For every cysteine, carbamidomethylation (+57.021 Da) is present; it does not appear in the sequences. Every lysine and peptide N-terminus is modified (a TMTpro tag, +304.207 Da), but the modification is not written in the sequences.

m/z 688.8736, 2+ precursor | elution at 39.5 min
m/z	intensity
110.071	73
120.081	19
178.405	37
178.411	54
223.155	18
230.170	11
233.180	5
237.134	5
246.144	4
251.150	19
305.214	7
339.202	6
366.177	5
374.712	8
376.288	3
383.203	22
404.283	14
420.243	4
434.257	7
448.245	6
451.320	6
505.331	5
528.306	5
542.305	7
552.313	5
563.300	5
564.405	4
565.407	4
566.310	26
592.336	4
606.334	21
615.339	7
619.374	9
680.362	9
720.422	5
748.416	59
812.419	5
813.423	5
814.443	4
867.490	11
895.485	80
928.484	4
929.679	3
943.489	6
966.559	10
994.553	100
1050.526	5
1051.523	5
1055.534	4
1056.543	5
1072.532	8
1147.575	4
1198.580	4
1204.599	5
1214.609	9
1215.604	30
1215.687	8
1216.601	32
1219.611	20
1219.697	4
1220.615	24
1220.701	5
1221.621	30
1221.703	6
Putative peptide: VTNEFVHIN
Confidence in the match: very likely
Calculated monoisotopic mass: 1375.7421 Da; Mass error: -6.8 ppm; Share of listed intensity explained: 53%; Cleavage: one end was not made by the enzyme
Fragment matches:
H immonium 110.071
F immonium 120.081
internal-HI-CO 223.155
internal-VH 237.134
y2 246.144
internal-HI 251.150
cleaved tag 305.214
y3-NH3 366.177
a1 376.288
y3 383.203
b1 404.283
b2 505.331
b7^2 566.310
b3 619.374
precursor-NH3^2 680.362
a4 720.422
b4 748.416
a5 867.490
b5 895.485
a6 966.559
b6 994.553

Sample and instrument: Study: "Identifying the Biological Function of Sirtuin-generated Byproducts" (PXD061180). The sample is from Homo sapiens. Recorded for this sample: strain: HCT116; material: cell lysate; extract: soluble fraction after 48-58 °C heat gradient; multiplexed treatments: water control, O-acetyl-ADP-ribose, ADP-ribose, nicotinamide, NAD, AMP (1 mM each). Digest: trypsin. Recorded with HCD fragmentation (instrument: Orbitrap Fusion Lumos).